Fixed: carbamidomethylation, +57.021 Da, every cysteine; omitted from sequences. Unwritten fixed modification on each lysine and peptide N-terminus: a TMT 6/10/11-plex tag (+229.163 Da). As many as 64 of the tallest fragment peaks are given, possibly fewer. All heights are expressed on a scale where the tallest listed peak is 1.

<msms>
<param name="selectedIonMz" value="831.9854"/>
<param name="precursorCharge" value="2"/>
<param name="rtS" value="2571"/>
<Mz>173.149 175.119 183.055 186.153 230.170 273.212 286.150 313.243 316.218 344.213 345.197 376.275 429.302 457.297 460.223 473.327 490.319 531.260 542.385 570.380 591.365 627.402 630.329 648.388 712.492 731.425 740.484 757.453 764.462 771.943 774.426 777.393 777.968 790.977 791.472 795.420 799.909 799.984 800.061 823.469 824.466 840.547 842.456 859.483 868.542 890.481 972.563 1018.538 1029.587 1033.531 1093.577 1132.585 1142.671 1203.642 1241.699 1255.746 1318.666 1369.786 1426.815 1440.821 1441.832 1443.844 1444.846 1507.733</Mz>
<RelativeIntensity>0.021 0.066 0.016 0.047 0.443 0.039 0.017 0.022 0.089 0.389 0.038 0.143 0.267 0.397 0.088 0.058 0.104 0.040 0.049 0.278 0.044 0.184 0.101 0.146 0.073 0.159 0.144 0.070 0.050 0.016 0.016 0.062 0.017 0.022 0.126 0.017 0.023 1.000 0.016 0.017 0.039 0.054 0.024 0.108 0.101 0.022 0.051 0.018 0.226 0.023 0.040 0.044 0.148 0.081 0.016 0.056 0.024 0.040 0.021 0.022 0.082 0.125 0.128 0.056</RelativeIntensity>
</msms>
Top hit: NIIGLQM(+15.99)GTNK
Certainty: near certain
Modifications: oxidation on M7
Molecular formula: C66[13C]8H129N17[15N]2O21S
Share of listed intensity explained: 72%
Cleavages seen: 10 of 10
Organism: Rattus norvegicus
Order taken from the database: none
What each peak is:
- 799.984: prec-64^2
- 230.170: whole tag
- 457.297: b2
- 344.213: b1
- 570.380: b3
- 429.302: a2
- 1029.587: y8-64
- 627.402: b4
- 731.425: y5-64
- 1142.671: y9-64
- 648.388: y4
- 740.484: b5
- 376.275: y1
- 859.483: y6-64
- 490.319: y2
- 868.542: b6
- 316.218: a1
- 712.492: a5
- 840.547: a6
- 972.563: y7-64
- 542.385: a3
- 591.365: y3
- 1093.577: y8
- 823.469: prec-17^2
- 795.420: y5
Likely co-fragmented peptide: DDAVFLQNEVQR [z=2] - y1 175.119, b2 460.223, b3 531.260, b4 630.329, b5 777.393, b6 890.481, b7 1018.538, b8 1132.585, y10 1203.642, y11 1318.666

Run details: Material from Rattus norvegicus was analysed. Heated tissue or blood lysates processed with modified SP3, trypsin digestion, TMT10 labelling; shotgun LC-MS/MS on Q Exactive and Orbitrap Fusion Lumos. Digest: trypsin. Fragmentation by HCD.